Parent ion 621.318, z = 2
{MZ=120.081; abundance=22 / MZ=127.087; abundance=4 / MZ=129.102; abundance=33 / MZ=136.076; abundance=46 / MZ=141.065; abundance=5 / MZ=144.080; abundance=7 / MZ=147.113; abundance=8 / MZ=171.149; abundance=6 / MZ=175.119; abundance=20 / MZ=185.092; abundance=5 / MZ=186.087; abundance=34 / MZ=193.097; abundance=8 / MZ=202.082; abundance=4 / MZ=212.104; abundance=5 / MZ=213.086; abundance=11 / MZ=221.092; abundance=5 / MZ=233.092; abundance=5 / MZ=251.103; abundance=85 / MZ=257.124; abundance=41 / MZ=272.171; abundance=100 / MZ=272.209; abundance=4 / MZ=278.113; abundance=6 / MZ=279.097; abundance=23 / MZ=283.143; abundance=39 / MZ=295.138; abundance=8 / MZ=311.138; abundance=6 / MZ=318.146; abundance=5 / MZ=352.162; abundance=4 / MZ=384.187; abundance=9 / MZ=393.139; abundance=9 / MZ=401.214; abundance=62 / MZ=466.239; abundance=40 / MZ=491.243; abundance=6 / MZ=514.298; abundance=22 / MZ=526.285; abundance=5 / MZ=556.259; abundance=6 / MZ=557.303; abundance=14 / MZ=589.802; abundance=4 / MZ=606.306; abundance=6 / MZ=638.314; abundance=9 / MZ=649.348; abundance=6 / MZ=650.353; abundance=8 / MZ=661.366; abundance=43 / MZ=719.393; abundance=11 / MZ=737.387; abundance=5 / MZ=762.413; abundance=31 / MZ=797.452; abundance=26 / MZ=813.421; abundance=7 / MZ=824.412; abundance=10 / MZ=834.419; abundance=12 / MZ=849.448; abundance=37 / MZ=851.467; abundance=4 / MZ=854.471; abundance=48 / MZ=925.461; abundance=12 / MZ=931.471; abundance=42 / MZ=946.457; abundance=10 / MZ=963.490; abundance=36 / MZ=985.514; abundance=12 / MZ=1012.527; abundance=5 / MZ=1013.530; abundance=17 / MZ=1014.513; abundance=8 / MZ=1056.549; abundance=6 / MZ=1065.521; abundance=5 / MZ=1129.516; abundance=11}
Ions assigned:
m/z 175.119: y1 +R
m/z 272.171: y2 +P
m/z 797.452: y7
m/z 854.471: y8 +G
m/z 985.514: y9 +M
m/z 1056.549: y10 +A
m/z 186.087: b2 +AN
m/z 257.124: b3 +A
m/z 526.285: int. PSILD
Proposed peptides:
* ANAMGPSILDPR	0.99
Calculated mass: 1240.6234 Da | Explained intensity: 25% | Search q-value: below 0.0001 | Residues whose order the peaks leave open: A1-N2, P6-D10
Likely interfering peptide: DYNSTFIPER (2+), giving b2 279.097, b3 393.139, y3 401.214, y4 514.298, y5 661.366, y6 762.413, y7 849.448, y8 963.490

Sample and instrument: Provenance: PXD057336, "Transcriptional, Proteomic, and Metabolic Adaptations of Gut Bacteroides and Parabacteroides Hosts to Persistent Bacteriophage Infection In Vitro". Pellets and lyophilized supernatants were lysed in SDS/TEAB, reduced with DTT, alkylated with IAA and trypsin-digested on S-Trap columns. 1D nanoLC-MS/MS ran on a 75 cm C18 column with a 140 min gradient on an Orbitrap Exploris 480, top-15 DDA. Protein digestion was performed with trypsin. MS instrument: Orbitrap Exploris 480 | fragmentation: HCD.